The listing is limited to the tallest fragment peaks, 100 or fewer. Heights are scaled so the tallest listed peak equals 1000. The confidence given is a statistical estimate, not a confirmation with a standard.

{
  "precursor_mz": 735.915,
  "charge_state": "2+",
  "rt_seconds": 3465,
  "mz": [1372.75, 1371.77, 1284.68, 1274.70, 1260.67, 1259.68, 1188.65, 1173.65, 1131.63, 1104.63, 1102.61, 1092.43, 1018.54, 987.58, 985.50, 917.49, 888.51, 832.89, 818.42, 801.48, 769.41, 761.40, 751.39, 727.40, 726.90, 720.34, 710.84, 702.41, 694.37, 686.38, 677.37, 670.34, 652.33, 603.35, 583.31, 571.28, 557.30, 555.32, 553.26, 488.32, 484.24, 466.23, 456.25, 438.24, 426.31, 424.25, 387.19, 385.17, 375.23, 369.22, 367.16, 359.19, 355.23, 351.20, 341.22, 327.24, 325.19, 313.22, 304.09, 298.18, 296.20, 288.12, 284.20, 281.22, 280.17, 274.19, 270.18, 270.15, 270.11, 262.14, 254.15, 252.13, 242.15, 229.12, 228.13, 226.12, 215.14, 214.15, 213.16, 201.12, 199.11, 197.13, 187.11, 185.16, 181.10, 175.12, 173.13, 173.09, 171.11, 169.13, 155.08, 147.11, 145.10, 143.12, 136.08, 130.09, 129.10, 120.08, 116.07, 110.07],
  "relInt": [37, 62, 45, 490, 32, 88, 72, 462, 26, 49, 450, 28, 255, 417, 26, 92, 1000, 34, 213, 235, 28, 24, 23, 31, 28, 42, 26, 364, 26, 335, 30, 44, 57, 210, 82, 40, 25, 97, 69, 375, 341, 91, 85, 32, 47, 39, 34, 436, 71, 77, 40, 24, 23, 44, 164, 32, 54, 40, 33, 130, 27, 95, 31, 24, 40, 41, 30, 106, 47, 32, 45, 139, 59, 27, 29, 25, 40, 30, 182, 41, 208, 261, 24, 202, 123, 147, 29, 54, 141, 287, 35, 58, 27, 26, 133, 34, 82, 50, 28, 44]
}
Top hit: VPTADVSVVDLTVR, probability 99%
Molecular formula: C64H111N17O22; Explained intensity: 72%; Measured neutral mass: 1469.815 Da
Peak labels:
175.12 y1+
274.19 y2+
375.23 y3+
488.32 y4+
603.35 y5+
702.41 y6+
801.48 y7+
888.51 y8+
987.58 y9+
1102.61 y10+
1173.65 y11+
1274.70 y12+
686.38 y13++
197.13 b2+
298.18 b3+
484.24 b5+
583.31 b6+
670.34 b7+
769.41 b8+
677.37 y13-H2O++
280.17 b3-H2O+
351.20 b4-H2O+
466.23 b5-H2O+
652.33 b7-H2O+
751.39 b8-H2O+
169.13 a2+
270.18 a3+
555.32 a6+
726.90 p-H2O++
727.40 p-NH3++
145.10 int TA-CO
155.08 int TA-H2O
171.11 int PT-CO
173.09 int TA
173.13 int TV-CO
181.10 int PT-H2O
187.11 int VS
199.11 int PT
201.12 int TV
215.14 int LT
229.12 int DL
252.13 int PTA-H2O
270.11 int TAD-H2O
270.15 int PTA
288.12 int TAD
385.17 int PTAD
387.19 int TADV
571.28 int PTADVS

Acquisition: The sample was prepared from Maribacter sp. MAR_2009_72. Experimental condition: strain: MAR_2009_72 (DSM 29384); material: cells; medium: HaHa_100V with 0.3 g/L casamino acids; treatment: galactose; dose: 2 g/L; time: harvest at OD600 0.25. Enzyme used for proteolysis: trypsin. Mass spectrometer Q Exactive HF, fragmentation HCD.